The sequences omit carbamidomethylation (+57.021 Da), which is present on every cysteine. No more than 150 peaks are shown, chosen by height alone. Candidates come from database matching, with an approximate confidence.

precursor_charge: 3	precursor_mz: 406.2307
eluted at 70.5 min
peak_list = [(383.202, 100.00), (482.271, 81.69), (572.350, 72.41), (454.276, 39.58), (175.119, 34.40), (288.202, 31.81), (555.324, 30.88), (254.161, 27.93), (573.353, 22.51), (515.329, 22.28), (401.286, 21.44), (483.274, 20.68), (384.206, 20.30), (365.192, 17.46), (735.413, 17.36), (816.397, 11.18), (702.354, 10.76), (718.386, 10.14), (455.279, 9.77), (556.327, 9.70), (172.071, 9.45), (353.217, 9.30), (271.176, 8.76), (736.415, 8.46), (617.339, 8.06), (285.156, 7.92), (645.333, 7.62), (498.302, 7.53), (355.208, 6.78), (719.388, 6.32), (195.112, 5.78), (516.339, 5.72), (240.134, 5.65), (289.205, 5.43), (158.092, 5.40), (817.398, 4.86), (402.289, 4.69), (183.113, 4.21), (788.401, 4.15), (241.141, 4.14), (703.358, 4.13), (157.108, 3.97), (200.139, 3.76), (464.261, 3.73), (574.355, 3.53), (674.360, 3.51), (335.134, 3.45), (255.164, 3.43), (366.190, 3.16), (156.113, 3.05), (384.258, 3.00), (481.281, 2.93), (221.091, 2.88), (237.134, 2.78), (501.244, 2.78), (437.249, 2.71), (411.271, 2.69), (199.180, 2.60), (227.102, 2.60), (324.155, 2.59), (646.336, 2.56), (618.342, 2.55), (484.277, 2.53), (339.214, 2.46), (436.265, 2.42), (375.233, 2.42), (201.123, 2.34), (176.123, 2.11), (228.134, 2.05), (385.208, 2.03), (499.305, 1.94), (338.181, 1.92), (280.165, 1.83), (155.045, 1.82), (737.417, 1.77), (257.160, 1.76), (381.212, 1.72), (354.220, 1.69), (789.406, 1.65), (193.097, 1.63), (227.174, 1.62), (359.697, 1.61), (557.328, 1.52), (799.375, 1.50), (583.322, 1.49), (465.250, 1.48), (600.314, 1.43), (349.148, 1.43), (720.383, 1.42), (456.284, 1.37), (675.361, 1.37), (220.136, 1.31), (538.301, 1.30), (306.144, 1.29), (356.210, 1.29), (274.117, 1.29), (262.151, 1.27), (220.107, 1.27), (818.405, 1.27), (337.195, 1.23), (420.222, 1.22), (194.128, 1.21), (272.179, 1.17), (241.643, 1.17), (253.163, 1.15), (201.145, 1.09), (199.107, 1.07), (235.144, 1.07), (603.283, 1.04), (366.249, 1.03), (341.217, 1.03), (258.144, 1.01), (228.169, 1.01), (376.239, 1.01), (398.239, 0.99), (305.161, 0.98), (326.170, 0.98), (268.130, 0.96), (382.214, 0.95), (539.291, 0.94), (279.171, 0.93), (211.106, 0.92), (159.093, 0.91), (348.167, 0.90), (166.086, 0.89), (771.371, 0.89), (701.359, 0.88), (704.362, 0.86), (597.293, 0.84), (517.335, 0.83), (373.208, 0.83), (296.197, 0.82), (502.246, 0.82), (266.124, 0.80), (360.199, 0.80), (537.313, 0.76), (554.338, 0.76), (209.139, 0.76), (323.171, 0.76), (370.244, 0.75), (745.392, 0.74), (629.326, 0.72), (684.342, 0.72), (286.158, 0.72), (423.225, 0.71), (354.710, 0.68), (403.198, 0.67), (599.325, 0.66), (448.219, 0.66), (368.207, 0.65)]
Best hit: RPEVYGNLLR
P(correct): 99%
Monoisotopic mass: 1215.6724 Da | Precursor mass error: -1.8 ppm | Intensity explained: 86% | Bonds covered: 8 of 9 | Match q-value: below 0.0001 | From protein: Phosphoenolpyruvate carboxykinase (ATP) (pckA, Q5LVJ2) | Location: 407-416 | Species: Ruegeria pomeroyi | Precursor neutral mass: 1215.670 Da
Assigned peaks:
157.108  y(1)-18
158.092  y(1)-17
172.071  int(GN)
175.119  y(1)
176.123  y(1) isotope
193.097  int(YG-28)
199.107  int(PE-28)
199.180  int(LL-28)
200.139  int(NL-28)
201.145  y(3)^2+
221.091  int(YG)
227.102  int(PE)
227.174  int(LL)
228.134  int(NL)
237.134  b(2)-17
254.161  b(2)
255.164  b(2) isotope
271.176  y(2)-17
272.179  y(2)-17 isotope
285.156  int(GNL)
286.158  int(GNL) isotope
288.202  y(2)
289.205  y(2) isotope
323.171  b(5)^2+
326.170  int(PEV)
335.134  int(YGN)
341.217  int(NLL)
355.208  a(3)
356.210  a(3) isotope
359.697  y(6)-17^2+
360.199  y(6)-17^2+ isotope
365.192  b(3)-18
368.207  y(6)^2+
383.202  b(3)
384.206  b(3) isotope
384.258  y(3)-17
385.208  b(3) 2nd isotope
398.239  int(GNLL)
401.286  y(3)
402.289  y(3) isotope
448.219  int(YGNL)
454.276  a(4)
455.279  a(4) isotope
456.284  a(4) 2nd isotope
464.261  b(4)-18
482.271  b(4)
483.274  b(4) isotope
484.277  b(4) 2nd isotope
498.302  y(4)-17
499.305  y(4)-17 isotope
515.329  y(4)
555.324  y(5)-17
556.327  y(5)-17 isotope
557.328  y(5)-17 2nd isotope
572.350  y(5)
573.353  y(5) isotope
574.355  y(5) 2nd isotope
617.339  a(5)
618.342  a(5) isotope
645.333  b(5)
646.336  b(5) isotope
674.360  a(6)
675.361  a(6) isotope
684.342  b(6)-18
702.354  b(6)
703.358  b(6) isotope
704.362  b(6) 2nd isotope
718.386  y(6)-17
719.388  y(6)-17 isotope
735.413  y(6)
736.415  y(6) isotope
737.417  y(6) 2nd isotope
788.401  a(7)
789.406  a(7) isotope
799.375  b(7)-17
816.397  b(7)
817.398  b(7) isotope
818.405  b(7) 2nd isotope

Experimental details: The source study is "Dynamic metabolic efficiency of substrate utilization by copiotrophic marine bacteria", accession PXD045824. The study covers Alteromonas macleodii and Ruegeria pomeroyi DSS-3. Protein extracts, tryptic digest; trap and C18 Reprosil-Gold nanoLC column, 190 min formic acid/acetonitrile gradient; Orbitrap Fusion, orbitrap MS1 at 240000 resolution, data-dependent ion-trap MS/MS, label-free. Enzyme: trypsin. MS instrument: Orbitrap Fusion.